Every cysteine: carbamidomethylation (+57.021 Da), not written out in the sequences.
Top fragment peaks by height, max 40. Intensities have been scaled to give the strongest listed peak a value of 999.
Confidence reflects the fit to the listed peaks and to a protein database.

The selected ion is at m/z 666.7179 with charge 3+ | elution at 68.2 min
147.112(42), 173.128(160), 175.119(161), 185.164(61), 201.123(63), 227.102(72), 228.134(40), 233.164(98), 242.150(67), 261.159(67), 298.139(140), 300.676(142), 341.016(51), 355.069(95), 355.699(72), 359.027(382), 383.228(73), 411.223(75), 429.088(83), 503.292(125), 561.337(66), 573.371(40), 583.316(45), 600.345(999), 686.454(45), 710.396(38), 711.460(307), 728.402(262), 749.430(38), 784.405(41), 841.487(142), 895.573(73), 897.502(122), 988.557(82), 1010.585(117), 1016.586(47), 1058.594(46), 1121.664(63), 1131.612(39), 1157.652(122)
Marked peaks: 175.119 is y1 | 503.292 is y5 | 600.345 is y6 | 300.676 is y6++ | 728.402 is y7 | 841.487 is y8 | 988.557 is y9 | 897.502 is b9 | 1010.585 is b10 | 1157.652 is b11 | 583.316 is y6-NH3 | 710.396 is y7-H2O | 355.699 is y7-H2O++ | 173.128 is TV-CO internal | 201.123 is TV internal | 228.134 is GGL internal | 233.164 is LF-CO internal | 242.150 is IQ internal | 261.159 is LF internal
Sequences that fit: {"VKDVLDGGLLFIQPGATVR": "90%"}
Modifications: none | Chemical formula: C91H152N24O26 | Calculated mass: 1997.1310 Da | Mass error: +0.5 ppm | Matched intensity: 61% | Backbone bonds with an ion: 7 of 18 | Precursor neutral mass: 1997.132 Da

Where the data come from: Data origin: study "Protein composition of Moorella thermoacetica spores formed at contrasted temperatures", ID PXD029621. The biological source of the sample is Moorella thermoacetica ATCC 39073. Experimental condition: strain: ATCC 39073; material: spores; treatment: sporulation at 55 °C; medium: meat liver agar; extract: total spore protein extract. Digested with trypsin. These are HCD spectra acquired on Exactive Plus.